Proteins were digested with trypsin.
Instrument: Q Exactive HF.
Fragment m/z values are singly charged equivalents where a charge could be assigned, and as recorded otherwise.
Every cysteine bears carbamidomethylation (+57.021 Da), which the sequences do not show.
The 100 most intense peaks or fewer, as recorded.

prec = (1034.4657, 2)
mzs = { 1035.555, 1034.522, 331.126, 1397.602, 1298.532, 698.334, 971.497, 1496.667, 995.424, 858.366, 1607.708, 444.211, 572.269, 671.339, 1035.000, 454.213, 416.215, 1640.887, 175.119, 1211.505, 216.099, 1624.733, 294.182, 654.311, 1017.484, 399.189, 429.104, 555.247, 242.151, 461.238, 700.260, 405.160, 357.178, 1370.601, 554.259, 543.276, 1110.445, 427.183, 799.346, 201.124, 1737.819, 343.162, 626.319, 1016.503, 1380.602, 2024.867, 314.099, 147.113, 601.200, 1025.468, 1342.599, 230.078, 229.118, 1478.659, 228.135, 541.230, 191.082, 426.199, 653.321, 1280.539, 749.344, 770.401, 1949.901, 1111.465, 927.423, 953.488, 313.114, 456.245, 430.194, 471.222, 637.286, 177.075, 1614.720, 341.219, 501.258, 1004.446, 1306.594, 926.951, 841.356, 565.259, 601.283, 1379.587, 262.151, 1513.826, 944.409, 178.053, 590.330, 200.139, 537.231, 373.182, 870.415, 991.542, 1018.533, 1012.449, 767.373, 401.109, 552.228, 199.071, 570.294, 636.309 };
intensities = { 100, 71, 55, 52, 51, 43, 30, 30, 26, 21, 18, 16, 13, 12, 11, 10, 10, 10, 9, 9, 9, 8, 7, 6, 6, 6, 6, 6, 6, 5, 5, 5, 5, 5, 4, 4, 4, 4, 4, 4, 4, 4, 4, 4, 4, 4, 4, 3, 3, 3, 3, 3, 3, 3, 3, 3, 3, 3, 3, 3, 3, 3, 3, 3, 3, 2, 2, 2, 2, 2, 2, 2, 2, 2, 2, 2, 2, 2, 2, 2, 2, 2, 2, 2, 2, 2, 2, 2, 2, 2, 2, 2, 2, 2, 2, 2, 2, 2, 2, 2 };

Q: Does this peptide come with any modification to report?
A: Modifications to report: none.

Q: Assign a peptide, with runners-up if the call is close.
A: TNDLQVVSTDHCPFCFK
Probability: 0.99

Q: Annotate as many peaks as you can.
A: y1 = 147.113, b2-NH3 = 199.071, int QV-CO = 200.139, int DL-CO = 201.124, b2 = 216.099, int QV = 228.135, int DL = 229.118, int ND = 230.078, int LQ = 242.151, y2 = 294.182, b3-H2O = 313.114, b3-NH3 = 314.099, b3 = 331.126, int LQV = 341.219, int NDL = 343.162, int DLQ = 357.178, int CPF = 405.160, a4 = 416.215, b4-H2O = 426.199, b4-NH3 = 427.183, b4 = 444.211, y3 = 454.213, int DLQV = 456.245, int NDLQ = 471.222, int PFCF = 552.228, b5-H2O = 554.259, b5-NH3 = 555.247, b5 = 572.269, y4 = 601.283, b6-H2O = 653.321, b6-NH3 = 654.311, b6 = 671.339, y5 = 698.334, b7 = 770.401, y6 = 858.366, y7 = 995.424, prec-H2O++ = 1025.468, y8 = 1110.445, y9 = 1211.505, y10 = 1298.532, b12 = 1370.601, y11-H2O = 1379.587, y11 = 1397.602, y12-H2O = 1478.659, y12 = 1496.667, y13-NH3 = 1607.708, b14 = 1614.720, y13 = 1624.733, y14 = 1737.819